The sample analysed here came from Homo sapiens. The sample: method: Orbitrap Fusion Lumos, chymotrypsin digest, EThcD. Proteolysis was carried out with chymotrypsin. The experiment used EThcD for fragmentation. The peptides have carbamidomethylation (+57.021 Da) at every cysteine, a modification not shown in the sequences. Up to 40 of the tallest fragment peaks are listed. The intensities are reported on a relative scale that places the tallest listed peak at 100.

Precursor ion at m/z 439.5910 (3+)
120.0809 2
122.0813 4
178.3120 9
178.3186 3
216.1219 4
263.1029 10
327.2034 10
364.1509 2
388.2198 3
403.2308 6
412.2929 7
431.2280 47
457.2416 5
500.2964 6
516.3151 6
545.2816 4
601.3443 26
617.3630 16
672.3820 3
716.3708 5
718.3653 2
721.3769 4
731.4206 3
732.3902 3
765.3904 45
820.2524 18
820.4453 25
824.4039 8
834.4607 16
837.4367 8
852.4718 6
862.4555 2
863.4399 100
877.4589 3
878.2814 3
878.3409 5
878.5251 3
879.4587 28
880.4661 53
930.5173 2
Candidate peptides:
  LKELVEPVSRF | 60%
  something unlisted | 40%
Fragment matches:
- immonium F, 120.0809
- y6-18, 716.3708
- z6, 718.3653
- z8, 930.5173